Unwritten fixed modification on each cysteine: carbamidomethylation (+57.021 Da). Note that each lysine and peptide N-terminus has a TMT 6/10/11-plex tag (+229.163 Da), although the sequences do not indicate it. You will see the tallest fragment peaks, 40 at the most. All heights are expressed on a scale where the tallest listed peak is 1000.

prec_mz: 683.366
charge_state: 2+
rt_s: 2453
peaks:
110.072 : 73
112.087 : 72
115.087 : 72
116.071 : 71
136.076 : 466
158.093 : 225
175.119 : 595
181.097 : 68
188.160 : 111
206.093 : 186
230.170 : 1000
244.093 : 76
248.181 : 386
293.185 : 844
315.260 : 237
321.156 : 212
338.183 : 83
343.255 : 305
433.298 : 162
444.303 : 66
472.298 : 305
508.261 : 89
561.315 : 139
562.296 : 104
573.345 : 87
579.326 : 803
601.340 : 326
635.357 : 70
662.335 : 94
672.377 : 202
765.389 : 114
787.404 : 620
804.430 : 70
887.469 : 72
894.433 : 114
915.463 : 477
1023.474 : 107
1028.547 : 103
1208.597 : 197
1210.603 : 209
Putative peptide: LEEADQLYR (prob. 99%)
Mods: only the fixed ones; Molecular formula: C57[13C]4H97N14[15N]O20; Matched intensity: 72%; Bond coverage: 8 of 8; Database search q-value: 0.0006; Source protein: Protein O-mannosyl-transferase TMTC3 (Tmtc3, Q8BRH0); Position in protein: 550-558; Species: Mus musculus; Precursor neutral mass: 1364.717 Da
Marked peaks: imm(R-NH3) 112.087; imm(Y) 136.076; y1-NH3 158.093; y1 175.119; whole tag 230.170; internal DQ 244.093; a1 315.260; y2-NH3 321.156; y2 338.183; b1 343.255; a2 444.303; b2 472.298; y4-H2O 561.315; y4-NH3 562.296; a3 573.345; y4 579.326; b3 601.340; b4 672.377; y6 765.389; b5 787.404; a6 887.469; y7 894.433; b6 915.463; y8 1023.474; b7 1028.547

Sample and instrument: Source species: Mus musculus. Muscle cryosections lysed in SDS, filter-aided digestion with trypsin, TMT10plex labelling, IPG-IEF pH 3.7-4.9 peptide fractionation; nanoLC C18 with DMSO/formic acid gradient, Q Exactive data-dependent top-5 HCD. The sample: strain: C57BL/6 background; material: tibialis anterior muscle; health: mixed: healthy and Duchenne muscular dystrophy models; multiplexed genotypes: wild type, mdx, mdx52 (3 mice each); fraction: IEF fraction 22. Protein cleavage by trypsin. Fragment spectra were generated by HCD and measured on Q Exactive.